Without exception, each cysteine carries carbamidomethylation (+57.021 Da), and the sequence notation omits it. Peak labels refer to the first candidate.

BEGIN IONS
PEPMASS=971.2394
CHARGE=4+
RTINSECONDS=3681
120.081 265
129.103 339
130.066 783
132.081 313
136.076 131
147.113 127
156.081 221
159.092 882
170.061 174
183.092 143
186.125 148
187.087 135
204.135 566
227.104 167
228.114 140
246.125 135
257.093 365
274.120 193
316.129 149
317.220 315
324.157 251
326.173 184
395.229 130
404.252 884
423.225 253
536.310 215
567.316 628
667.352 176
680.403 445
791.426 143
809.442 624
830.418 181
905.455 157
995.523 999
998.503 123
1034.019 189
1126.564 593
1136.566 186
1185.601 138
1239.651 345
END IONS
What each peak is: {"y1": 147.11, "y2": 204.14, "y3": 317.22, "y4": 404.25, "y5": 567.32, "y6": 680.40, "y7": 809.44, "y8": 995.52, "y9": 1126.56, "y10": 1239.65, "b2": 274.12, "y1-H2O": 129.10, "y2-H2O": 186.13, "y7-H2O": 791.43, "a2": 246.13, "internal PE": 227.10, "internal WE": 316.13, "internal PPE": 324.16, "internal PEV": 326.17, "internal PPEV": 423.23, "internal PPEVL": 536.31, "internal PPEVLM": 667.35, "imm(F)": 120.08, "imm(Y)": 136.08, "imm(W)": 159.09}
First choice: WSPPEVLMYSKFSSKSDIWAFGVLMWEIYSLGK - 90%
Mass error: +0.9 ppm | Explained intensity: 73% | Cleavages seen: 11 of 32 | Protein match: Tyrosine-protein kinase BTK (BTK, Q06187) | Organism: Homo sapiens

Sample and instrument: The sample under study is from Homo sapiens. Protease for the digest: trypsin. Precursors were fragmented using HCD.